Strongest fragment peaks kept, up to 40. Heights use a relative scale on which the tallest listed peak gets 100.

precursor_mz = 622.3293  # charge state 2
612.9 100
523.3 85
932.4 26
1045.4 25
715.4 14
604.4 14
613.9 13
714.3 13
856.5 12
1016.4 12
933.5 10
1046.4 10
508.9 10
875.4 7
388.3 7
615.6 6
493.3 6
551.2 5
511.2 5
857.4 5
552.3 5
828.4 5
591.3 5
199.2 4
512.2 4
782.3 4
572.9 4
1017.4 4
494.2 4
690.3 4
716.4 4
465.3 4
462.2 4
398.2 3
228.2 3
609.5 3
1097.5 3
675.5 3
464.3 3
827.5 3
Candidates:
#1 VVIGGQVEEGEK [99%]
Modified residues: none
Precursor error: -1.2 ppm
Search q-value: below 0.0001
Precursor neutral mass: 1242.644 Da
Peak annotations:
b(2): 199.2
a(5): 398.2
y(4): 462.2
y(10)++: 523.3
y(11)++: 572.9
y(5): 591.3
p-H2O++: 612.9
y(6): 690.3
b(8): 782.3
y(8): 875.4
y(9): 932.4
y(9) 13C: 933.5
y(10): 1045.4
y(10) 13C: 1046.4
b(11): 1097.5

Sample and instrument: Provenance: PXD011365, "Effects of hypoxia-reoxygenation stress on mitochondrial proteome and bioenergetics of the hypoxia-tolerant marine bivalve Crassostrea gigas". The sample under study is from Magallana gigas. Experimental condition: material: gill mitochondria; extract: phosphoprotein-enriched mitochondrial proteins. Proteolytic enzyme: trypsin. The fragment scans are low resolution (about ±0.5 m/z).